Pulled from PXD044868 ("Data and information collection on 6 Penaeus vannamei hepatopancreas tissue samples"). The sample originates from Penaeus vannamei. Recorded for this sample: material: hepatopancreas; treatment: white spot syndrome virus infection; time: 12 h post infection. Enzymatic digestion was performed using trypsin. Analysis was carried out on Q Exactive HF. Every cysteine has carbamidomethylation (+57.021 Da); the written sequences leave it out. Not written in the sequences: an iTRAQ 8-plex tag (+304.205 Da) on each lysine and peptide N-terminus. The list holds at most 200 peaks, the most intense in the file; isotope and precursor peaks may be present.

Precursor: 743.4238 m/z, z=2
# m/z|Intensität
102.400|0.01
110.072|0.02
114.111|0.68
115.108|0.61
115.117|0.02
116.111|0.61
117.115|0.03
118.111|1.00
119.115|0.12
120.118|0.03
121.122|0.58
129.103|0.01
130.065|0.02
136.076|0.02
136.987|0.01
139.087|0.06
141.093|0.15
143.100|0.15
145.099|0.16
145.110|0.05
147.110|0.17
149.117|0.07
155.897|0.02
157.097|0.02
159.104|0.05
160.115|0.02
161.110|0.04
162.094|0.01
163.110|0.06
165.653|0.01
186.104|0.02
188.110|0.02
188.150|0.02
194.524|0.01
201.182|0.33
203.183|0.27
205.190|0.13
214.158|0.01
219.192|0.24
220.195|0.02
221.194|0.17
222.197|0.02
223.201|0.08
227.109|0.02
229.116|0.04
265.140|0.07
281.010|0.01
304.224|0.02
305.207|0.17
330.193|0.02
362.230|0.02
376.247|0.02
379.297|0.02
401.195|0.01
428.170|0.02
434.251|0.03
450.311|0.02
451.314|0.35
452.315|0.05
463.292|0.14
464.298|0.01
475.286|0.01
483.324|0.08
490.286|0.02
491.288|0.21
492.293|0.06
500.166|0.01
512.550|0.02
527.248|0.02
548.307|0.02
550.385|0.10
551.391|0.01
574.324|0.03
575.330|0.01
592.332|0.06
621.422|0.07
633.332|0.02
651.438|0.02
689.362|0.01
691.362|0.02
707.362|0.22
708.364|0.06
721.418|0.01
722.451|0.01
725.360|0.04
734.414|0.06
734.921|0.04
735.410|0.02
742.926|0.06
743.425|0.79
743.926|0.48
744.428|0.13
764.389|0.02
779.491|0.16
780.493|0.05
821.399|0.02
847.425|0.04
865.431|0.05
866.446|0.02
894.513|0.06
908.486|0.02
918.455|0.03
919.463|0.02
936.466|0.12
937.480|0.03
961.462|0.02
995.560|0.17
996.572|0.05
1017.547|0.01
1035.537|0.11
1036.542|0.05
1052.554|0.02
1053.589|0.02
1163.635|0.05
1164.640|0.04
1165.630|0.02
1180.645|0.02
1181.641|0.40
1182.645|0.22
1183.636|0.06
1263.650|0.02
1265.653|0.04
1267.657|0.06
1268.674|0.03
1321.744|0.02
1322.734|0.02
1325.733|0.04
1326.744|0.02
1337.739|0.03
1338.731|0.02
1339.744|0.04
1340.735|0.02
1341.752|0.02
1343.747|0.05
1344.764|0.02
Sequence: WTDGTAVK (very strong)
Modified residues: only the fixed ones
Formula: C53[13C]14H108N16[15N]2O19
Precursor error: -7.9 ppm
Neutral mass: 1484.833 Da
Residues the ladder does not order: none
Matched peaks: y1 +K 451.314 | y2 +V 550.385 | y3 +A 621.422 | y5 +GT 779.491 | y6 +D 894.513 | y7 +T 995.560 | b1 +W 491.288 | b2 +T 592.332 | b3 +D 707.362 | b4 +G 764.389 | b5 +T 865.431 | b6 +A 936.466 | b7 +V 1035.537 | b2-H2O 574.324 | b3-H2O 689.362 | b5-H2O 847.425 | b6-H2O 918.455 | a1 463.292 | precursor-H2O(2+) 734.414 | precursor(2+) 743.425 | reporter ion 114.111 | reporter ion 115.108 | reporter ion 115.117 | reporter ion 116.111 | reporter ion 117.115 | reporter ion 118.111 | reporter ion 119.115 | reporter ion 120.118 | reporter ion 121.122 | y1 isotope 452.315 | a1 isotope 464.298 | b1 isotope 492.293 | y2 isotope 551.391 | b2-H2O isotope 575.330 | b3 isotope 708.364 | precursor-H2O(2+) isotope 734.921 | precursor(2+) isotope 743.926 | precursor(2+) 2nd isotope 744.428 | y5 isotope 780.493 | b6-H2O isotope 919.463 | b7 isotope 1036.542